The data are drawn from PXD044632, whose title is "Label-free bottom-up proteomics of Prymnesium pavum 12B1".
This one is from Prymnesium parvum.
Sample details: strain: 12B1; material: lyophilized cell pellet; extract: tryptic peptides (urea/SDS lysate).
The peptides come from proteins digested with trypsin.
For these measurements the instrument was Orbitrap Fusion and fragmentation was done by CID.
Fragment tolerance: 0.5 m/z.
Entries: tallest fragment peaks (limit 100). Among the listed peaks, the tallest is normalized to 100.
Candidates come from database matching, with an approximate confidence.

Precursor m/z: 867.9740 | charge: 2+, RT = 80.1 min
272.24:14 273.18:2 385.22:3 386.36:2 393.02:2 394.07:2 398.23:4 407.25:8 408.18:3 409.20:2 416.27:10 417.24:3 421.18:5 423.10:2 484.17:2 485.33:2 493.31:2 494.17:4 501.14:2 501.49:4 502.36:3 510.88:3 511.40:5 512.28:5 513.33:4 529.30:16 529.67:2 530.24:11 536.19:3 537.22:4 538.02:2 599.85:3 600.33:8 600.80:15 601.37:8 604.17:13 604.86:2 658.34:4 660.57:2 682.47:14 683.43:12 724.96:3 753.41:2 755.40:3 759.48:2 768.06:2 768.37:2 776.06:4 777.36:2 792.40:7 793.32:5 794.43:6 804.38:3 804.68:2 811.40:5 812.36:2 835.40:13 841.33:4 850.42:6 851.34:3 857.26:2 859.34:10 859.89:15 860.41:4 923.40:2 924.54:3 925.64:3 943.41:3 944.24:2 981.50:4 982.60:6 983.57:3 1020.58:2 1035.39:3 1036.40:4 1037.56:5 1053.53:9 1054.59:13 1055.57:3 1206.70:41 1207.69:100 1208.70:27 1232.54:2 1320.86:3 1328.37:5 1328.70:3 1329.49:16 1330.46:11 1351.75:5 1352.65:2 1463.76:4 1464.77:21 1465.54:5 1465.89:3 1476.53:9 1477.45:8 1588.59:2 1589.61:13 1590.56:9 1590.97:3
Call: LSSQIPQGGGGAPSLIPR 0.99
Modified residues: none
Monoisotopic mass: 1733.9424 Da
Precursor error: -5.2 ppm
Cleavages seen: 9 of 17
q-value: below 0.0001
From protein: Prohibitin (AB1Y20_017888, A0AB34JQD7)
Species: Prymnesium parvum
Observed mass: 1733.933 Da
Order taken from the database: L1-Q4, P6-Q7, P13-L15, P17-R18
Ion assignments:
* 1206.70 = y13+
* 529.30 = b5+
* 682.47 = y6+
* 272.24 = y2+
* 604.17 = y13++
* 859.34 = parent-H2O++
* 416.27 = b4+
* 1053.53 = b12+
* 982.60 = b11+
* 794.43 = b8-NH3+
* 512.28 = b5-NH3+
* 511.40 = b5-H2O+
* 398.23 = b4-H2O+
* 981.50 = y11+
* 1463.76 = b16+
* 925.64 = b10+
* 417.24 = b4+ iso1
* 385.22 = y3+
* 924.54 = y10+
* 983.57 = b11+ iso1
* 660.57 = y14++
* 753.41 = y7+